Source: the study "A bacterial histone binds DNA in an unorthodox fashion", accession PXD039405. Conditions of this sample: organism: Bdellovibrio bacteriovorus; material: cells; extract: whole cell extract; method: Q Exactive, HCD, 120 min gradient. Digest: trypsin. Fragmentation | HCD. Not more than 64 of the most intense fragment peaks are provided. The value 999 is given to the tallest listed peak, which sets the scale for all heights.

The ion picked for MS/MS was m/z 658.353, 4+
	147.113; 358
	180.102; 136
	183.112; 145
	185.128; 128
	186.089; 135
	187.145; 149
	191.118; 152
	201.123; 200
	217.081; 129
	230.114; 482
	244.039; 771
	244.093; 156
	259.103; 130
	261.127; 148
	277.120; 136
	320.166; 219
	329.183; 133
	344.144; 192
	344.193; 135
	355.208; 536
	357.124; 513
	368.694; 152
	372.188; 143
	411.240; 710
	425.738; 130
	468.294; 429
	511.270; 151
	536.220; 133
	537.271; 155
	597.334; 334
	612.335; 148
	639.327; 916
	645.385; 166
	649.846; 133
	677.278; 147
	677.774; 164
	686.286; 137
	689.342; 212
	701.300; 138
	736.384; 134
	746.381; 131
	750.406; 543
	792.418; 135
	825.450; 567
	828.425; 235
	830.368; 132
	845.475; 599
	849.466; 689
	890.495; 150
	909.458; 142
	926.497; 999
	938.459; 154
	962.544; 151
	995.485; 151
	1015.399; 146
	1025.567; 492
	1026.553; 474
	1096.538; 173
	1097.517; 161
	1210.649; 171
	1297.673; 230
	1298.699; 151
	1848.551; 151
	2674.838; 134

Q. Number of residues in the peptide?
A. The peptide has 25 residues.

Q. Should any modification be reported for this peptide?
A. Yep: oxidation on M2.

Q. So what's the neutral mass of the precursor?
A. 2629.383 Da, the result of (m/z minus 1.00728) times 4.

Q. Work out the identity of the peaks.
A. 147.113 [y1], 186.089 [internal GQ], 201.123 [y2-NH3], 217.081 [internal TD], 259.103 [internal SGGG], 261.127 [b2], 320.166 [b5++], 329.183 [internal QVT], 355.208 [y3], 368.694 [b6++], 372.188 [internal SGQV], 468.294 [y4], 511.270 [b4], 597.334 [y5], 639.327 [b5], 736.384 [b6], 825.450 [y7], 849.466 [b7], 909.458 [y8-NH3], 926.497 [y8], 962.544 [b8], 1025.567 [y9], 1210.649 [y11], 1297.673 [y12]

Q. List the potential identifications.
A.
1. IM[Oxidation]IHQPLLSGGGLSGQVTDIEIHAK, near certain, 99%

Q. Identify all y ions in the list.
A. y1, y3, y4, y5, y7, y8, y9, y11 and y12.

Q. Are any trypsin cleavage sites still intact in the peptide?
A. Missed cleavages: none.

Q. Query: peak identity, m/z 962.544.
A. m/z 962.544 corresponds to b8, i.e. the first 8 residues (IMIHQPLL), charge 1+.